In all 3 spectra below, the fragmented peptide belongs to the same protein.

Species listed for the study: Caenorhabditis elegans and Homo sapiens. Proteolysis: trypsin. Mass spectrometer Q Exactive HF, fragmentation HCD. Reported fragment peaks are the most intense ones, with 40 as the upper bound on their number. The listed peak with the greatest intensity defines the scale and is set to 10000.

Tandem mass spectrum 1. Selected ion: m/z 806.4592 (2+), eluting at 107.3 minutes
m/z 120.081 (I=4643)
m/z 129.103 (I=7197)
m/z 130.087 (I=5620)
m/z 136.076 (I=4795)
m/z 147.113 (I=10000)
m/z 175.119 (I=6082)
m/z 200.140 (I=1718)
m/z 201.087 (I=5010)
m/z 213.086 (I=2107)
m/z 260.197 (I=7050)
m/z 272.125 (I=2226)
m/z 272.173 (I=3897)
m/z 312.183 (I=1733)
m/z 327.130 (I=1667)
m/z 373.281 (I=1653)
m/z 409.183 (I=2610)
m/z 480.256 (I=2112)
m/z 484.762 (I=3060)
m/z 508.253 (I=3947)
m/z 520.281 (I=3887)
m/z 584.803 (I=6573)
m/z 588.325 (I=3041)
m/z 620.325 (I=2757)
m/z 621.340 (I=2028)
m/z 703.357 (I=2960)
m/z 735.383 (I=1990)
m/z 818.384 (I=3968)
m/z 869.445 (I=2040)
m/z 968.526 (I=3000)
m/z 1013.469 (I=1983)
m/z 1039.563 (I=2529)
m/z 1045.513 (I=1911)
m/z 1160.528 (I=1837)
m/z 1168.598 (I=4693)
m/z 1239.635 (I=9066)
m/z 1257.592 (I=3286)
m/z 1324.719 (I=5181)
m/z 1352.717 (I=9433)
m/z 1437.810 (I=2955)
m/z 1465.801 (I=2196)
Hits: {"AEAQIRAEVAEALIK": "99%"}
Peak annotations:
ion	m/z
y1-H2O	129.10
y1-NH3	130.09
y1	147.11
b2	201.09
y2	260.20
b3	272.13
y3	373.28
b9^2	484.76
b10^2	520.28
b11^2	584.80
b12^2	620.33
b8	869.45
b9	968.53
b10	1039.56
b11	1168.60
b12	1239.64
a13	1324.72
b13	1352.72
a14	1437.81
b14	1465.80
Probable co-eluting peptide: GVDHVINYDM(ox)PDNIDDYIHR (3+, m/z 806.37): y1 175.12, b4 409.18, b5 508.25, y4 588.33, b6 621.34, y5 703.36, b7 735.38, y6 818.38, b9 1013.47, y8 1045.51, y9 1160.53, y10 1257.59

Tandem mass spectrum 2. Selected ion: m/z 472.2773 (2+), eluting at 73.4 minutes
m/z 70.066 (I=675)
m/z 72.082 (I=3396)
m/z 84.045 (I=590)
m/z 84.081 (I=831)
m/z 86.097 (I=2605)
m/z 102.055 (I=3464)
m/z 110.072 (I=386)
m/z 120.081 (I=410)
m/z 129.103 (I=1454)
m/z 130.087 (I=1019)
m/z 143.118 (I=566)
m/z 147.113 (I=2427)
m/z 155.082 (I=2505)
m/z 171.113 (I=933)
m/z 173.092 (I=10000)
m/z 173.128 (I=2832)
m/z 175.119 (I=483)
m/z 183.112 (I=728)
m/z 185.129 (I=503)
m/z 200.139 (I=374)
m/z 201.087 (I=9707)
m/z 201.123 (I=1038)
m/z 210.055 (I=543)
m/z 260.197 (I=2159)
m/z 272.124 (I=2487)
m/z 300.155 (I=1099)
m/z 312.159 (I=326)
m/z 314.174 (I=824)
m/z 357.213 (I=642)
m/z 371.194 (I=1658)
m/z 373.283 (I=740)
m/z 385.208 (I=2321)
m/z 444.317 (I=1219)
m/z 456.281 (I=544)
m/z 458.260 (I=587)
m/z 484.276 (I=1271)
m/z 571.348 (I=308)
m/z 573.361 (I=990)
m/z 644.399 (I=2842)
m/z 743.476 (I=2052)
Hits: {"AEVAEALIK": "99%"}
Peak annotations:
ion	m/z
imm(V)	72.08
imm(E-H2O)	84.05
imm(K-NH3)	84.08
imm(L/I)	86.10
imm(E)	102.06
y1-H2O	129.10
y1-NH3	130.09
int. VA-CO	143.12
y1	147.11
int. VA	171.11
a2	173.09
int. AL	185.13
b2	201.09
y2	260.20
int. AEA	272.12
b3	300.16
int. EAL	314.17
b4	371.19
y3	373.28
int. AEAL	385.21
y4	444.32
y5	573.36
y6	644.40

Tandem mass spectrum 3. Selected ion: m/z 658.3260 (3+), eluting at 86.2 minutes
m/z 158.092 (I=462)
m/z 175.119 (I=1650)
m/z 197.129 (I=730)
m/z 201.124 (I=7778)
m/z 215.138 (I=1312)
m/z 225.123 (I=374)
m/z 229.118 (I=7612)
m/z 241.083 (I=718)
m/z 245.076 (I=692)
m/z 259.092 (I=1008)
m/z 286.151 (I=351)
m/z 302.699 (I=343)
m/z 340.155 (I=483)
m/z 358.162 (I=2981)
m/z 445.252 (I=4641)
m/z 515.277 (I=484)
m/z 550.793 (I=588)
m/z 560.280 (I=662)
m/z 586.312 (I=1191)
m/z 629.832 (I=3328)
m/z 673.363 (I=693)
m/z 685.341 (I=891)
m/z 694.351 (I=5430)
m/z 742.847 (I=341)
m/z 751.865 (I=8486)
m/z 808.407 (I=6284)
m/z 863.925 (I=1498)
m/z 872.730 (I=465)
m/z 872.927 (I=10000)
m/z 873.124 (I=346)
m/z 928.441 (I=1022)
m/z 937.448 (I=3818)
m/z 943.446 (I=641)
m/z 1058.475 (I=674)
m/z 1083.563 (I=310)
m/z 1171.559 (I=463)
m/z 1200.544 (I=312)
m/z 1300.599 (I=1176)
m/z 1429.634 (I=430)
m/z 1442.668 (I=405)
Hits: {"VEEIDESAARAELDAAQR": "99%"}
Peak annotations:
ion	m/z
y1-NH3	158.09
y1	175.12
a2	201.12
b2	229.12
int. EE-H2O	241.08
int. DE	245.08
int. EE	259.09
y2-NH3	286.15
b3	358.16
y4	445.25
y9^2	515.28
y10^2	550.79
y5	560.28
y11^2	586.31
y12^2	629.83
y6	673.36
y13-H2O^2	685.34
y13^2	694.35
y14^2	751.87
y15^2	808.41
y16-H2O^2	863.93
y16^2	872.93
y17-H2O^2	928.44
y17^2	937.45
y10-NH3	1083.56
b11	1171.56
b12	1300.60

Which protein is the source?
ATP synthase subunit delta, mitochondrial (F58F12.1, Q09544, Caenorhabditis elegans).

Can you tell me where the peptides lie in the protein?
VEEIDESAARAELDAAQR (115-132), AEAQIRAEVAEALIK (143-157), AEVAEALIK (149-157).

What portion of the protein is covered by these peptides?
Sequence coverage: 33/163 residues, 20%.